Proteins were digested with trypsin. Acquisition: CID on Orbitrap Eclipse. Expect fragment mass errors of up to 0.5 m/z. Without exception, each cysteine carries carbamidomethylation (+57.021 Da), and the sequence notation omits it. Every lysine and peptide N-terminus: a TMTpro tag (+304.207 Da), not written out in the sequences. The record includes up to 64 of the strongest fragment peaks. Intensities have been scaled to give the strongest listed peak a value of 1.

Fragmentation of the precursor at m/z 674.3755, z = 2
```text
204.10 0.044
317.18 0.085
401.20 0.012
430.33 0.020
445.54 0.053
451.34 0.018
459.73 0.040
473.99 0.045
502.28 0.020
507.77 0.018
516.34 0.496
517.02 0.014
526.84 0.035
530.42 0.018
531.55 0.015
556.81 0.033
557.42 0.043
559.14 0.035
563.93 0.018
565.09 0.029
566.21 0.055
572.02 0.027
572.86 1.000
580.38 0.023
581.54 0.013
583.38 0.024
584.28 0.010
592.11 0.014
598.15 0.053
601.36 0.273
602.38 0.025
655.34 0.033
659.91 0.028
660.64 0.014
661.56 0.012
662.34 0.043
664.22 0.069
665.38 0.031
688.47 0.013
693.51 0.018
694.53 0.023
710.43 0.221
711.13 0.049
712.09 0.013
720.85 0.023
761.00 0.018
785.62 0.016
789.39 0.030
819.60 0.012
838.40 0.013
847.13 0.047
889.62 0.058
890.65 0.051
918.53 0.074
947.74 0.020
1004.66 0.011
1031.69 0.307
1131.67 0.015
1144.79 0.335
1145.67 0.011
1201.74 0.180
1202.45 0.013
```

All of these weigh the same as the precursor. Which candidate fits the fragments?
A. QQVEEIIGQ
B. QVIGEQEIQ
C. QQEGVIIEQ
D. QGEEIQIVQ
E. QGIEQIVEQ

A: QQVEEIIGQ. The number of matched b and y ions is 11 for A, 2 for B, 3 for C, 1 for D and 1 for E.

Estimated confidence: 0.99
Annotated peaks:
| m/z | ion |
|---|---|
| 204.10 | y2 |
| 317.18 | y3 |
| 430.33 | y4 |
| 789.39 | b4 |
| 918.53 | b5 |
| 1031.69 | b6 |
| 1144.79 | b7 |
| 1201.74 | b8 |
| 1145.67 | b7 iso1 |